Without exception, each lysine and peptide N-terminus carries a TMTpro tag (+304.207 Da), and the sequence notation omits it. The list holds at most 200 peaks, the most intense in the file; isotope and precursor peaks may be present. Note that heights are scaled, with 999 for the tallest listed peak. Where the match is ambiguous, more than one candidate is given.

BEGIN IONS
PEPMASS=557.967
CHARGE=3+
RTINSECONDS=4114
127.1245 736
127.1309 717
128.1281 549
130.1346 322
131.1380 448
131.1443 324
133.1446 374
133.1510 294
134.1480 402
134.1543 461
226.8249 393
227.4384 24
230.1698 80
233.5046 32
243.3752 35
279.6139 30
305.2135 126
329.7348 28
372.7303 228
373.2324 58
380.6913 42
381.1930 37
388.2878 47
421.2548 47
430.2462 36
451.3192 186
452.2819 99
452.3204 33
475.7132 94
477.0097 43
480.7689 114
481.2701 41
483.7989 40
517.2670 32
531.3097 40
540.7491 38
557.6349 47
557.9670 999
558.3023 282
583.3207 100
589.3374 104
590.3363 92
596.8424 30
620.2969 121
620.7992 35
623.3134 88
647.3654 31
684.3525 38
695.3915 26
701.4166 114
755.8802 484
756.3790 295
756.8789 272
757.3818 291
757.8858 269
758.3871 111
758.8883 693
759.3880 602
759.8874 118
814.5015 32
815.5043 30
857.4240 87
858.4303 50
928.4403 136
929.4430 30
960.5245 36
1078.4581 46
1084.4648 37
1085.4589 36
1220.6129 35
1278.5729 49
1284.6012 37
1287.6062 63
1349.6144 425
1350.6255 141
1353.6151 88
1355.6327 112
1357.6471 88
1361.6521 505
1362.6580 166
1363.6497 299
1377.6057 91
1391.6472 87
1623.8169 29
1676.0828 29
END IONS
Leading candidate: not identified

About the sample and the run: Enzyme used for proteolysis: trypsin. Spectra from Orbitrap Fusion Lumos.